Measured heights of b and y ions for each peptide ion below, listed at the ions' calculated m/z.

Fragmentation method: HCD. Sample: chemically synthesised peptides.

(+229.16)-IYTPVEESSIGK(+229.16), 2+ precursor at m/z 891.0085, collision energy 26
> 343.2543[74.0] b1
> 376.2757[22.0] y1
> 433.2972[40.0] y2
> 506.3176[45.0] b2
> 546.3813[13.0] y3
> 587.8295[3.0] y9^2
> 607.3653[100.0] b3
> 633.4133[9.0] y4
> 638.3533[4.0] y10^2
> 720.4453[22.0] y5
> 803.4865[13.0] b5
> 849.4879[14.0] y6
> 932.5291[12.0] b6
> 978.5305[15.0] y7
> 1061.5717[15.0] b7
> 1148.6036[5.0] b8
> 1174.6517[90.0] y9
> 1235.6357[8.0] b9
> 1275.6993[26.0] y10
> 1348.7197[9.0] b10
> 1405.7412[5.0] b11
> 1438.7627[44.0] y11

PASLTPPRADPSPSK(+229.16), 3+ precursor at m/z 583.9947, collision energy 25
> 169.0972[100.0] b2
> 256.1292[75.9] b3
> 280.6839[32.8] y3^2
> 369.2133[17.2] b4
> 372.7263[3.4] y5^2
> 376.2757[32.8] y1
> 430.2398[3.4] y6^2
> 463.3078[10.3] y2
> 470.2609[15.5] b5
> 503.7694[15.5] b10^2
> 543.8089[6.9] y8^2
> 560.3605[50.0] y3
> 567.3137[3.4] b6
> 592.3353[15.5] y9^2

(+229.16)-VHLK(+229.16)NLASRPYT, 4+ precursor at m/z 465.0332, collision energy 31
> 120.0655[5.0] y1
> 233.6524[23.0] b2^2
> 290.1944[7.0] b3^2
> 312.8847[23.0] b4^3
> 329.2386[31.0] b1
> 350.8990[70.0] b5^3
> 380.1816[7.0] y3
> 388.5937[22.0] b6^3
> 412.2727[5.0] b7^3
> 441.2834[1.0] b8^3
> 466.2975[100.0] b2
> 468.8234[20.0] b4^2
> 493.3171[2.0] b9^3
> 525.6680[2.0] b10^3
> 525.8448[31.0] b5^2
> 536.2827[3.0] y4
> 579.3816[2.0] b3
> 580.0225[4.0] b11^3
> 582.3869[3.0] b6^2
> 623.3148[48.0] y5
> 639.8720[44.0] y9^2
> 661.4214[1.0] b8^2
> 694.3519[79.0] y6
> 696.4141[12.0] y10^2
> 807.4359[16.0] y7
> 921.4789[29.0] y8

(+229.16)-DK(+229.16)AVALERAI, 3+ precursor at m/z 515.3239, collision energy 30
> 132.1019[17.7] y1
> 203.1390[21.6] y2
> 345.1971[37.3] b1
> 351.7312[37.3] b2^2
> 359.2401[29.4] y3
> 387.2497[25.5] b3^2
> 436.7839[100.0] b4^2
> 472.3025[94.2] b5^2
> 488.2827[3.9] y4
> 528.8445[54.9] b6^2
> 593.3658[66.7] b7^2
> 600.3873[47.1] y9^2
> 601.3668[11.8] y5
> 672.4039[21.6] y6
> 771.4723[5.9] y7
> 842.5094[7.8] y8

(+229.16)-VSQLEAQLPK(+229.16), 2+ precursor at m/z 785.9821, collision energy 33
> 329.2386[23.0] b1
> 376.2757[8.0] y1
> 416.2707[9.0] b2
> 473.3285[100.0] y2
> 544.3292[18.0] b3
> 586.4125[16.0] y3
> 657.4133[15.0] b4
> 714.4711[8.0] y4
> 857.4930[19.0] b6
> 914.5508[11.0] y6
> 985.5516[44.0] b7
> 1027.6349[7.0] y7
> 1098.6356[38.0] b8
> 1155.6935[2.0] y8
> 1242.7255[16.0] y9

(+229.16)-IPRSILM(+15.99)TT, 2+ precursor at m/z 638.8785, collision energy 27
> 120.0655[4.0] y1
> 221.1132[15.0] y2
> 342.2237[5.0] b4^2
> 343.2543[100.0] b1
> 368.1486[8.0] y3
> 398.7657[6.0] b5^2
> 455.3078[15.0] b6^2
> 481.2327[2.0] y4
> 528.8255[44.0] b7^2
> 579.3493[77.0] b8^2
> 596.4081[4.0] b3
> 681.3488[3.0] y6
> 683.4402[2.0] b4
> 796.5242[4.0] b5
> 909.6083[9.0] b6
> 934.5026[81.0] y8
> 1056.6437[14.0] b7

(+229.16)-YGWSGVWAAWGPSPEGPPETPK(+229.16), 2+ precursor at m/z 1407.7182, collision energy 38
> 376.2757[28.0] y1
> 393.2336[16.0] b1
> 450.2550[13.0] b2
> 473.3285[100.0] y2
> 574.3762[25.0] y3
> 636.3343[18.0] b3
> 703.4188[4.0] y4
> 723.3663[18.0] b4
> 780.3878[35.0] b5
> 800.4716[13.0] y5
> 879.4562[51.0] b6
> 897.5243[40.0] y6
> 954.5458[28.0] y7
> 1065.5355[35.0] b7
> 1083.5884[2.0] y8
> 1136.5726[38.0] b8
> 1180.6411[22.0] y9
> 1207.6097[36.0] b9
> 1267.6731[3.0] y10
> 1364.7260[6.0] y11
> 1393.6891[5.0] b10
> 1421.7474[7.0] y12
> 1450.7106[6.0] b11
> 1607.8267[4.0] y13

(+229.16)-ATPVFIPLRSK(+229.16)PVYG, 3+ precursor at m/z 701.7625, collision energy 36
> 239.1026[8.0] y2
> 301.2073[74.0] b1
> 402.2550[100.0] b2
> 435.2238[19.0] y4
> 518.3110[3.0] y7^2
> 598.3762[71.0] b4
> 612.8870[13.0] b9^2
> 623.3795[28.0] y9^2
> 656.4030[3.0] b10^2
> 679.9215[11.0] y10^2
> 745.4446[98.0] b5
> 753.4557[14.0] y11^2
> 792.4817[9.0] y5
> 802.9899[5.0] y12^2
> 835.0319[5.0] b11^2
> 851.5163[95.0] y13^2
> 858.5287[38.0] b6
> 879.5137[23.0] y6
> 902.0402[31.0] y14^2
> 1245.7517[37.0] y9
> 1358.8357[6.0] y10
> 1505.9042[5.0] y11

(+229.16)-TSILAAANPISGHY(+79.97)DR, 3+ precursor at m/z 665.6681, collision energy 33
> 175.1190[21.0] y1
> 290.1459[3.0] y2
> 331.2179[3.0] b1
> 335.6209[7.0] y4^2
> 364.1316[6.0] y5^2
> 407.6476[24.0] y6^2
> 418.2499[4.0] b2
> 464.1896[6.0] y7^2
> 512.7160[99.0] y8^2
> 531.3340[35.0] b3
> 533.1755[10.0] y3
> 569.7375[16.0] y9^2
> 605.2560[4.0] y10^2
> 644.4180[58.0] b4
> 670.2345[13.0] y4
> 715.4551[77.0] b5
> 727.2559[34.0] y5
> 786.4922[58.0] b6
> 814.2880[100.0] y6
> 857.5294[47.0] b7
> 910.9427[2.0] b15^2
> 927.3720[20.0] y7
> 971.5723[54.0] b8
> 1024.4248[59.0] y8
> 1138.4678[8.0] y9
> 1209.5049[4.0] y10

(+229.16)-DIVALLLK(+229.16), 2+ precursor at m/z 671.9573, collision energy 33
> 345.1971[80.0] b1
> 376.2757[92.0] y1
> 458.2812[80.0] b2
> 489.3598[74.0] y2
> 557.3496[100.0] b3
> 602.4438[73.0] y3
> 628.3867[77.0] b4
> 715.5280[46.0] y4
> 741.4708[75.0] b5
> 786.5651[80.0] y5
> 854.5549[66.0] b6
> 885.6335[56.0] y6
> 967.6389[26.0] b7
> 998.7175[27.0] y7